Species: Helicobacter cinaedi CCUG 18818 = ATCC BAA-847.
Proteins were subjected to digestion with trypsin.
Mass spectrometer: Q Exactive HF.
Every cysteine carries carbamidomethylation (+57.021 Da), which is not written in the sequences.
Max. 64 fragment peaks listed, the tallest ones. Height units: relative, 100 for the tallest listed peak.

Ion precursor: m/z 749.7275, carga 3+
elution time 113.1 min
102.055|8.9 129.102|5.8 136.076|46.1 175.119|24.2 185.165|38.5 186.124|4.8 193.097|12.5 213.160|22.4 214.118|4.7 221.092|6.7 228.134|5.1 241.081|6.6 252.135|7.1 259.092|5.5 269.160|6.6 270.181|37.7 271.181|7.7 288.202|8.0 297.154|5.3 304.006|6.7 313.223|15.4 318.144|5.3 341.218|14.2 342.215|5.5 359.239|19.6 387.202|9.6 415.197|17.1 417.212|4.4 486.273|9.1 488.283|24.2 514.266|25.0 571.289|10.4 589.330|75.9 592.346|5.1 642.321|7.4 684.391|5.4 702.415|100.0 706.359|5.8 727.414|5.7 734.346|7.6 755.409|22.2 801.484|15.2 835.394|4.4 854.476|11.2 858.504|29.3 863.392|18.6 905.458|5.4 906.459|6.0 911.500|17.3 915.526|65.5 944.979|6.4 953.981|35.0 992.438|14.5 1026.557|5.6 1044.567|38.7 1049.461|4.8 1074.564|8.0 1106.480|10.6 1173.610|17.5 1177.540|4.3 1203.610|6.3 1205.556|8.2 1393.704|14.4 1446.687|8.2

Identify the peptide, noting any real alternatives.
- LVGAPPGYVGYEEGGVLTEAIR - 99%

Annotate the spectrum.
y6 = 702.415; y5 = 589.330; y9 = 915.526; imm Y = 136.076; y10 = 1044.567; a2 = 185.165; b3 = 270.181; y18++ = 953.981; y8 = 858.504; internal PPGYV = 514.266; y1 = 175.119; y4 = 488.283; b2 = 213.160; b8 = 755.409; y3 = 359.239; y11 = 1173.610; b10 = 911.500; internal PPGY = 415.197; a4 = 313.223; y7 = 801.484; y13 = 1393.704; b4 = 341.218; internal GY-CO = 193.097; b9 = 854.476; internal PPGYVG = 571.289; imm E = 102.055; b15 = 1446.687; y2 = 288.202; b11 = 1074.564; internal PPG = 252.135; internal GY = 221.092; internal EE-H2O = 241.081; y18-H2O++ = 944.979; b12 = 1203.610; a8 = 727.414; y10-H2O = 1026.557; internal EE = 259.092; y3-NH3 = 342.215; y17++ = 905.458; internal PGY = 318.144; internal VGA = 228.134; b7 = 592.346; internal GGV = 214.118; internal PGYV = 417.212

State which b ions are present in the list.
b2, b3, b4, b7, b8, b9, b10, b11, b12 and b15.